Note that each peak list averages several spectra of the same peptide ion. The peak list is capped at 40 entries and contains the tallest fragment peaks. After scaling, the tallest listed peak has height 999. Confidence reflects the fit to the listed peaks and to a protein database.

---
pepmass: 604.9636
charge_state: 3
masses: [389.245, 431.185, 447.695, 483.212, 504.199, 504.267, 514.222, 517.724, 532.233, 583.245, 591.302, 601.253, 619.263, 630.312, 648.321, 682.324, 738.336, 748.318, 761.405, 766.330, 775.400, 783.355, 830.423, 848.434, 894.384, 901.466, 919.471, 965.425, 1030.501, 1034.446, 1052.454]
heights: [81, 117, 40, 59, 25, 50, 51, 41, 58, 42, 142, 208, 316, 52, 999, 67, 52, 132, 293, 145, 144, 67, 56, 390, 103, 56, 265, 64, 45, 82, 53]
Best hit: PFADTSFQASLGSDTLR
Assignment confidence: almost certain, 99%
Calculated mass: 1811.8690 Da
Fragment ions:
389.245	y3
431.185	b4
504.267	y4
514.222	b5-18
532.233	b5
591.302	y5
601.253	b6-18
619.263	b6
630.312	y6-18
648.321	y6
738.336	a7
748.318	b7-18
761.405	y7
766.330	b7
830.423	y8-18
848.434	y8
894.384	b8
901.466	y9-18
919.471	y9
965.425	b9
1030.501	y10-17
1034.446	b10-18
1052.454	b10

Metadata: The sample was obtained from Zea mays. Fragment ions were generated by CID.